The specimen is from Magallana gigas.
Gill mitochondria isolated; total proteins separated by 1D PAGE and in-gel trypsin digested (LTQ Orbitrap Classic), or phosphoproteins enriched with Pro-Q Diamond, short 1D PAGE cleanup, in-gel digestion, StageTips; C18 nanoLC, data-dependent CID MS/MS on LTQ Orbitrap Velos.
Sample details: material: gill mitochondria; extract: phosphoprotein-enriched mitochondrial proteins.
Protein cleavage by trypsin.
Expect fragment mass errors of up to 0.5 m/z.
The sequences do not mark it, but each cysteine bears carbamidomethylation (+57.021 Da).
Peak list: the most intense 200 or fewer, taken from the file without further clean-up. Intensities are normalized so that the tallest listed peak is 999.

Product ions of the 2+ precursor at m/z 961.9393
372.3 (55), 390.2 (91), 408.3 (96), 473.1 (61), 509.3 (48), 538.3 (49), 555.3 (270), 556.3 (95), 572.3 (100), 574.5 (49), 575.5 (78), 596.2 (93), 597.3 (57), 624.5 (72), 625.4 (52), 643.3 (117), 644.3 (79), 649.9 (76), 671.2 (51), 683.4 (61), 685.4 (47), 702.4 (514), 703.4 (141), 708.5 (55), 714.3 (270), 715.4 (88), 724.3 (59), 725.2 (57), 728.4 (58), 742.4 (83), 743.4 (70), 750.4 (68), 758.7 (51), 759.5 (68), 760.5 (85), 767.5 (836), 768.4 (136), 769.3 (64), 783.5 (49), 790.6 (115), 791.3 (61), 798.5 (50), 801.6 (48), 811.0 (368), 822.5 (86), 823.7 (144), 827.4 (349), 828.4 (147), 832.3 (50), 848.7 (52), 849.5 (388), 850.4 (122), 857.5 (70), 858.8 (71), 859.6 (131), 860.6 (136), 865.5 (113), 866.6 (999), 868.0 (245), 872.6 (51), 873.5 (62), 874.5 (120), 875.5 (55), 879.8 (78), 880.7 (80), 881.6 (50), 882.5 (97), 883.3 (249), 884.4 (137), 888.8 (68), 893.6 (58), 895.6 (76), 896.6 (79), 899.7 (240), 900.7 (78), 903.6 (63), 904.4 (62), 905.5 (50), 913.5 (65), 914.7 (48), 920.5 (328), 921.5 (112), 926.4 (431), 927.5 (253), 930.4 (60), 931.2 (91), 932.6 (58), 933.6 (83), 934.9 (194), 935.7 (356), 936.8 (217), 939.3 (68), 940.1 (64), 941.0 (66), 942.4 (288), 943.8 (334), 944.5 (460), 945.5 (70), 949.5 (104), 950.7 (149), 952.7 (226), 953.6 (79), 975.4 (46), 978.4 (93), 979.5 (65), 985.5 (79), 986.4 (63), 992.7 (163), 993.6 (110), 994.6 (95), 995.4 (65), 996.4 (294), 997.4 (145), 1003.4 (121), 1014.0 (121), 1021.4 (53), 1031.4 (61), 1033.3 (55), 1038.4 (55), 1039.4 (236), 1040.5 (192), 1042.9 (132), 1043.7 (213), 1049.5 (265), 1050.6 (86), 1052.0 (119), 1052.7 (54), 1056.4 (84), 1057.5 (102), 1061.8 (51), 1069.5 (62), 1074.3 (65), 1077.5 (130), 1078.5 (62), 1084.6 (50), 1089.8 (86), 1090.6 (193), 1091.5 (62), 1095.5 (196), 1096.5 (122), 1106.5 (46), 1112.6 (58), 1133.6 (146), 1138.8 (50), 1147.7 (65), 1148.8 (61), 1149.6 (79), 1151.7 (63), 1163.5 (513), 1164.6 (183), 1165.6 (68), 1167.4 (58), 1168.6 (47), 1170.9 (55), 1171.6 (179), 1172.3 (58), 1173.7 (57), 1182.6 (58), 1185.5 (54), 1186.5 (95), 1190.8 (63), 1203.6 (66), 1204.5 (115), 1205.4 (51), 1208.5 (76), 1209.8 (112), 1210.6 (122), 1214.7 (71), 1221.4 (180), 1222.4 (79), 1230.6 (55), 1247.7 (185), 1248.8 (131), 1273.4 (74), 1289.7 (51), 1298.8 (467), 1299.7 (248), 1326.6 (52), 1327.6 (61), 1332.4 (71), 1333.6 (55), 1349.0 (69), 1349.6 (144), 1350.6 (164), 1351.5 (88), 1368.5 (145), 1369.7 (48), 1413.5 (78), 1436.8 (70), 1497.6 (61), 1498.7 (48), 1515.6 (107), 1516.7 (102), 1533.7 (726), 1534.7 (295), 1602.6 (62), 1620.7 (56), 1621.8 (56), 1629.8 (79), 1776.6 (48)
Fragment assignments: 408.3 y3 | 555.3 y4 | 702.4 y5 | 849.5 y6 | 920.5 y7 | 1049.5 y8 | 1163.5 y9 | 1349.6 y10 | 1436.8 y11 | 1533.7 y12 | 767.5 y12^2+ | 1620.7 y13 | 811.0 y13^2+ | 868.0 y14^2+ | 874.5 b8 | 1003.4 b9 | 1221.4 b11 | 1368.5 b12 | 1515.6 b13 | 1629.8 b14 | 1031.4 y8-H2O | 742.4 b7-H2O | 1056.4 b10-H2O | 1057.5 b10-NH3 | 1203.6 b11-H2O | 1204.5 b11-NH3 | 1350.6 b12-H2O | 1497.6 b13-H2O | 390.2 b4 or y3-H2O | 556.3 y4 13C | 703.4 y5 13C | 850.4 y6 13C | 875.5 b8 13C | 921.5 y7 13C | 1050.6 y8 13C | 1164.6 y9 13C | 1205.4 b11-NH3 13C | 1222.4 b11 13C | 1369.7 b12 13C | 1534.7 y12 13C | 1621.8 y13 13C
Top hit: STNSPSWNEAFFFNFK
Probability: 99%
Theoretical neutral mass: 1921.8635 Da
Bond coverage: 13 of 15
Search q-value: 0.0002